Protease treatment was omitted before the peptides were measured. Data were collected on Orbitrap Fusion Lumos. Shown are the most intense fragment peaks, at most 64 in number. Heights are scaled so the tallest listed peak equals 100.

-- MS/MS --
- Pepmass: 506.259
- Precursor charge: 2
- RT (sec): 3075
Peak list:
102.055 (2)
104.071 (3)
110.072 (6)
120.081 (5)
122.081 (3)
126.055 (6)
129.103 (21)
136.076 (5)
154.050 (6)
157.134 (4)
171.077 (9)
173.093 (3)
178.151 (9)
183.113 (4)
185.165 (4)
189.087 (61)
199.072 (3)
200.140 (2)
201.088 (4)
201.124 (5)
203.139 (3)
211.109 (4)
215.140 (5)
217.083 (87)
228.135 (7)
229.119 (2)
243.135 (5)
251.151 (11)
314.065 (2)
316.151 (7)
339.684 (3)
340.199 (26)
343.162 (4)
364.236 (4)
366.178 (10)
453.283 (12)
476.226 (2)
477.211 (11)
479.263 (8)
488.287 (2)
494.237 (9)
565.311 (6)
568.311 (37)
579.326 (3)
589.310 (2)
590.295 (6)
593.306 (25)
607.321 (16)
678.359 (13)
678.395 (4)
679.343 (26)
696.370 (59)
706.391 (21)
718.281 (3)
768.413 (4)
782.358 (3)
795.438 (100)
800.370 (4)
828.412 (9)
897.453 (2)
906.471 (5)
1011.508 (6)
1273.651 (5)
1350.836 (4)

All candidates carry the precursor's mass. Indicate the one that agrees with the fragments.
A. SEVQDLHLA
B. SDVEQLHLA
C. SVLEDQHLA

The answer is SEVQDLHLA, option A.

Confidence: 0.99
Fragment assignments: 203.139 -> y2 +LA | 340.199 -> y3 +H | 453.283 -> y4 +L | 568.311 -> y5 +D | 696.370 -> y6 +Q | 795.438 -> y7 +V | 217.083 -> b2 +SE | 316.151 -> b3 +V | 678.359 -> y6-H2O | 679.343 -> y6-NH3 | 339.684 -> y6-H2O++ | 906.471 -> y8-H2O | 199.072 -> b2-H2O | 189.087 -> a2 | 1011.508 -> parent | 200.140 -> int VQ-CO | 201.124 -> int EV-CO | 211.109 -> int EV-H2O | 228.135 -> int VQ | 229.119 -> int EV | 251.151 -> int LH | 343.162 -> int VQD | 364.236 -> int LHL | 366.178 -> int DLH | 479.263 -> int DLHL | 494.237 -> int QDLH | 102.055 -> immonium E | 110.072 -> immonium H